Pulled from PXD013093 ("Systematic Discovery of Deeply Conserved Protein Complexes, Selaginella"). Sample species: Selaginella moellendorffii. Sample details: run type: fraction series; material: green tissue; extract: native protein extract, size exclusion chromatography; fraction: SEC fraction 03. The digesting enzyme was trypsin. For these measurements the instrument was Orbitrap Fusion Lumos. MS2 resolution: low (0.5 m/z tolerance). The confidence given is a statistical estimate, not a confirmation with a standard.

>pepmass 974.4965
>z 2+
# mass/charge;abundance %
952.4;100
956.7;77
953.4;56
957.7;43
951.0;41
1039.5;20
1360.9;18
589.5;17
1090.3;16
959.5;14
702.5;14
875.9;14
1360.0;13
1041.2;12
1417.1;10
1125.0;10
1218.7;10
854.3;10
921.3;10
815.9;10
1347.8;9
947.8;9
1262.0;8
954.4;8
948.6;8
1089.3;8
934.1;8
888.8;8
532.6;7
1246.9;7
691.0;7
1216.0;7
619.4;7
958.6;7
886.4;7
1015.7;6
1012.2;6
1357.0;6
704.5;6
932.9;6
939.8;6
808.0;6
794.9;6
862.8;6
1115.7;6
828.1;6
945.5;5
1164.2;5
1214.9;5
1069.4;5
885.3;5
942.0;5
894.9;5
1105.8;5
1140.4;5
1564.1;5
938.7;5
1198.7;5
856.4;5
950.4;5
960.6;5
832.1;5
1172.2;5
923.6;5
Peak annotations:
532.6,y(4)
589.5,y(5)
702.5,y(6)
815.9,y(7)
862.8,b(8)
1105.8,a(11)
1115.7,b(11)-H2O
1214.9,y(11)
1246.9,b(12)
1357.0,y(13)
1360.0,b(13)
1417.1,b(14)
1564.1,b(15)
Putative peptide: DFELSAAQAEALLGM(ox)PLR (confidence 90%)
Modifications: oxidation on M15
Elemental formula: C85H138N22O28S
Calculated mass: 1946.9772 Da
Error: +0.7 ppm
Share of listed intensity explained: 14%
Precursor neutral mass: 1946.978 Da
Order not fixed by the main ion series: D1-S5, A9-A11, P16-R18